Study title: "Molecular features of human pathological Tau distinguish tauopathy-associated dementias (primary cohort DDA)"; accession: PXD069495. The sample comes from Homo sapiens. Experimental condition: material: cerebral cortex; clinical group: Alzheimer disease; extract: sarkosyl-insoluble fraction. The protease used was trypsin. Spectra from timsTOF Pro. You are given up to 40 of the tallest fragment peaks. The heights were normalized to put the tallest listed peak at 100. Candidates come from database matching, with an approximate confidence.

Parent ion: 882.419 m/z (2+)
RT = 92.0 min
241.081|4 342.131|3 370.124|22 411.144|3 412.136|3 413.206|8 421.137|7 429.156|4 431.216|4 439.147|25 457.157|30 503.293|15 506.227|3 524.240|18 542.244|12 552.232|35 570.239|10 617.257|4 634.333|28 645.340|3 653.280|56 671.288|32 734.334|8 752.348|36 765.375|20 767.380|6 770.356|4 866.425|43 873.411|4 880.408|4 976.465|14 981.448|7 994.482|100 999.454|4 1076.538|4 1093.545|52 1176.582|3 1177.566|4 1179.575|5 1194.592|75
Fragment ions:
m/z 503.29: y4
m/z 634.33: y5
m/z 765.38: y6
m/z 866.43: y7
m/z 994.48: y8
m/z 1093.55: y9
m/z 1194.59: y10
m/z 241.08: b2
m/z 370.12: b3
m/z 457.16: b4
m/z 570.24: b5
m/z 671.29: b6
m/z 770.36: b7
m/z 999.45: b9
m/z 976.47: y8-18
m/z 1176.58: y10-18
m/z 1177.57: y10-17
m/z 645.34: y11-18^2
m/z 439.15: b4-18
m/z 552.23: b5-18
m/z 653.28: b6-18
m/z 752.35: b7-18
m/z 880.41: b8-18
m/z 981.45: b9-18
m/z 342.13: a3
m/z 542.24: a5
m/z 873.41: precursor-18^2
m/z 431.22: internal ESIT
Peptide matches:
  (-17.03)-QEESITVQTMMNTLR 99%
Chemical formula: C72H122N20O27S2 | Calculated mass: 1762.8230 Da | Protein: Secernin-1 (SCRN1, Q12765) | Species: Homo sapiens